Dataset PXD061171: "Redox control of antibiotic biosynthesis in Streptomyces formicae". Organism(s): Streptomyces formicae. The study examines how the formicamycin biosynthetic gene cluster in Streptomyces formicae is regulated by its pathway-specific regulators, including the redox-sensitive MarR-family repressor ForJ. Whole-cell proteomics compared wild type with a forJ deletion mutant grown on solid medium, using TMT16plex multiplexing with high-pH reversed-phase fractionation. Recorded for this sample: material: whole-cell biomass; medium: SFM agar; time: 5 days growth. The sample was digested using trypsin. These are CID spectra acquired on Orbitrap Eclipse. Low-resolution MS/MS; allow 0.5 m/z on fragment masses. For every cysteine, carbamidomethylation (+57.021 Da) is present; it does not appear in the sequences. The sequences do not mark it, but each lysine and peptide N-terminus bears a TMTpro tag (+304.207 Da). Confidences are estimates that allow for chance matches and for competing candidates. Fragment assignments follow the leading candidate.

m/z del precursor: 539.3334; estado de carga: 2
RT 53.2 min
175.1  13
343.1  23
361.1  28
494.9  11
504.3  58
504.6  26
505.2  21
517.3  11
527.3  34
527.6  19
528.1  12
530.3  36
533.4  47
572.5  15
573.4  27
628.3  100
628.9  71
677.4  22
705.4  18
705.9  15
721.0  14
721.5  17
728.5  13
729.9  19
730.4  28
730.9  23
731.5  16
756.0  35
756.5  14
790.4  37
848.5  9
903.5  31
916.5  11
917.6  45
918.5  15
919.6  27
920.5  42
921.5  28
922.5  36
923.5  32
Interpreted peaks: 175.1 is y1, 530.3 is precursor-18(2+), 573.4 is y5, 677.4 is b4, 790.4 is b5, 903.5 is b6
Matches: {"AETAIIR": "good"}
Monoisotopic mass: 1076.6514 Da
Mass error: +0.7 ppm
Explained intensity: 15%
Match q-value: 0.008
Observed mass: 1076.652 Da
Order not fixed by the main ion series: A1-E2, T3-A4